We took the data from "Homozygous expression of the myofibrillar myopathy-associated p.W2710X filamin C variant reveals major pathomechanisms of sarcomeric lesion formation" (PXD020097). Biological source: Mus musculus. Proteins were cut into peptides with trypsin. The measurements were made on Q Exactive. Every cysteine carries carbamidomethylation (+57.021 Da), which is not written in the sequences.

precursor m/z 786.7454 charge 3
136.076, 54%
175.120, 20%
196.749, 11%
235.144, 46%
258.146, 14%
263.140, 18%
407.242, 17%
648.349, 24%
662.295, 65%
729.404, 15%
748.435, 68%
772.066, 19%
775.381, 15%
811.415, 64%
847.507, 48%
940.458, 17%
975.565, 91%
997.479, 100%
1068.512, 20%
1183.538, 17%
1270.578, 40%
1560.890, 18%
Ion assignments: y8 at 997.48; b8 at 975.57; b6 at 748.44; y6 at 811.42; Imm-Y at 136.08; b7 at 847.51; y11 at 1270.58; y5 at 648.35; y1 at 175.12; y9 at 1068.51; y7 at 940.46; y10 at 1183.54; b3 at 407.24
Candidates, best first:
* K(fo)LHIIDVQLSDAGEYTCVLR, 0.55
* (fo)-KLHIIDVQLSDAGEYTCVLR, 0.35
Localization is not certain.
Protein match: Titin (Ttn, A2ASS6) | Protein positions: 12963-12982 | Measured neutral mass: 2357.214 Da